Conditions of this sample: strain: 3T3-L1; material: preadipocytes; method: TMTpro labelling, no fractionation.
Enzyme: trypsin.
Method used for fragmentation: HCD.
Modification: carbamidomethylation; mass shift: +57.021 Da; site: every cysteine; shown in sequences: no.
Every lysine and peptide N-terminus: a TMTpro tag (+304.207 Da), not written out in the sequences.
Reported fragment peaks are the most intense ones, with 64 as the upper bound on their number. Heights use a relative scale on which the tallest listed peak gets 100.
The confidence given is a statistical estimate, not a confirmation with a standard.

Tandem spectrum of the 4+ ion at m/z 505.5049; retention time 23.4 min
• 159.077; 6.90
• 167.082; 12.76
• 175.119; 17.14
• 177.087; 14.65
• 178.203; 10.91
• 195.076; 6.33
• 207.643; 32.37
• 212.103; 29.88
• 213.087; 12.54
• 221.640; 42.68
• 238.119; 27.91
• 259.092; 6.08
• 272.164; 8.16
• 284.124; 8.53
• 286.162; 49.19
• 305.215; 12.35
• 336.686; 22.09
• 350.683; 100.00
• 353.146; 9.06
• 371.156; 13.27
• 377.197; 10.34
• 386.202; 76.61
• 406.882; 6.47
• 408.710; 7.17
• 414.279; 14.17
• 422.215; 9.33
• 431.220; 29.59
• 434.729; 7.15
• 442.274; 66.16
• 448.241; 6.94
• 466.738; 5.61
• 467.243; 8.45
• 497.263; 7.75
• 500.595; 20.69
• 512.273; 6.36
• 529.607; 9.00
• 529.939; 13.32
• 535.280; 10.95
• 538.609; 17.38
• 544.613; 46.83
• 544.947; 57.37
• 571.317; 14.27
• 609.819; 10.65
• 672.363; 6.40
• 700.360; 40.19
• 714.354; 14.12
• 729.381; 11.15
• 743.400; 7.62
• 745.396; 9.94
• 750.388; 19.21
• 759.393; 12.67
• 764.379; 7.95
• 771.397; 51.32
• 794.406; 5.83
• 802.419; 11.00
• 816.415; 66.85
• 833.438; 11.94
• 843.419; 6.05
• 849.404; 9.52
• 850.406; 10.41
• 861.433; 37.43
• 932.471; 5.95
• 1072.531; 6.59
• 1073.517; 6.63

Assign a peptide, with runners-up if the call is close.
HEEAPGHRPTTNPNAS, 99%

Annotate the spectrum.
350.68,b(3)^2
386.20,b(4)^2
816.42,b(12)^2
442.27,b(1)
544.95,b(12)^3 M+1
771.40,b(4)
286.16,b(2)^2
544.61,b(12)^3
221.64,b(1)^2
700.36,b(3)
212.10,int. NP
750.39,b(11)-H2O^2
177.09,y(2)
571.32,b(2)
414.28,a(1)
371.16,y(4)-NH3
759.39,b(11)^2
305.22,tag ion
609.82,b(8)^2
377.20,b(4)-H2O^2
743.40,a(4)
434.73,b(5)^2
448.24,int. PGHR
159.08,y(2)-H2O
406.88,b(8)^3
672.36,a(3)
259.09,int. EE

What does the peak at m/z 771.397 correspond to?
m/z 771.397 is due to b(4), that is, the first 4 residues (HEEA), charge 1+.